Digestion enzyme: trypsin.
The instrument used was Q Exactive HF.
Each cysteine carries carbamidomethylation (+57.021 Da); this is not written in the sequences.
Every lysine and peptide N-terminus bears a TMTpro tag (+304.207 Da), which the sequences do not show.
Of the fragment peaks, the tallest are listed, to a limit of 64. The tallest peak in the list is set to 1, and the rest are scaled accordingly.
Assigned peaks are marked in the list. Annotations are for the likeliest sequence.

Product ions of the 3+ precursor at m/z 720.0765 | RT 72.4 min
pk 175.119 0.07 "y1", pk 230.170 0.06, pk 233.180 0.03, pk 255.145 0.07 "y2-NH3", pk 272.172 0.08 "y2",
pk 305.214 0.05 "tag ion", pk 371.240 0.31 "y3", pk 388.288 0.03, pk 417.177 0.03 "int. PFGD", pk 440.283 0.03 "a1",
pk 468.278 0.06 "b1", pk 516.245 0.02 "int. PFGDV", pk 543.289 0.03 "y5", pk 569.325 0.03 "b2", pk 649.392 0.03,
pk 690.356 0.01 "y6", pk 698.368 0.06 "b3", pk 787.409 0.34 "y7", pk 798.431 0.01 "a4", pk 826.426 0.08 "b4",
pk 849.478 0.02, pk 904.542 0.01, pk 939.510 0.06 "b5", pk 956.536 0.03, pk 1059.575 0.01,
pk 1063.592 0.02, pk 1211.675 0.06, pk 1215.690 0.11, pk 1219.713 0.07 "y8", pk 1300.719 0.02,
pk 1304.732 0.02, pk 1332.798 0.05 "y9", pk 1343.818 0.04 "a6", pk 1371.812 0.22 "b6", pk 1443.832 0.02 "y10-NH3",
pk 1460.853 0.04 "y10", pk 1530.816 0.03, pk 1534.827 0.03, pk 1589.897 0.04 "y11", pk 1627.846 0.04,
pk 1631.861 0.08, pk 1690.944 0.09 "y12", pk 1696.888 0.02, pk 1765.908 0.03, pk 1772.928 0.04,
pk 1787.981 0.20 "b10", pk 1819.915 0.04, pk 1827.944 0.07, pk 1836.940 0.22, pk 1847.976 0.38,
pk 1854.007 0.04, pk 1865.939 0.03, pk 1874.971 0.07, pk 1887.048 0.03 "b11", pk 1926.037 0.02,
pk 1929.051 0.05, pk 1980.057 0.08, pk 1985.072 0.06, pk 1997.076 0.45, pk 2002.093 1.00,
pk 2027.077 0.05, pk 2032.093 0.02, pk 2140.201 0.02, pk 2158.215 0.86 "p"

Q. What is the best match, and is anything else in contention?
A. YTEQLKPFGDVPR (99%)

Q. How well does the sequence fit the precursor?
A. Computed m/z 720.0766, giving -0.1 ppm error.

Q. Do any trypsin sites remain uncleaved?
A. None.

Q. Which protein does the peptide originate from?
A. Glypican 4 (Gpc4, Q642B0), residues 193 to 205.

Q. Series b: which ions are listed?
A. b1, b2, b3, b4, b5, b6, b10 and b11.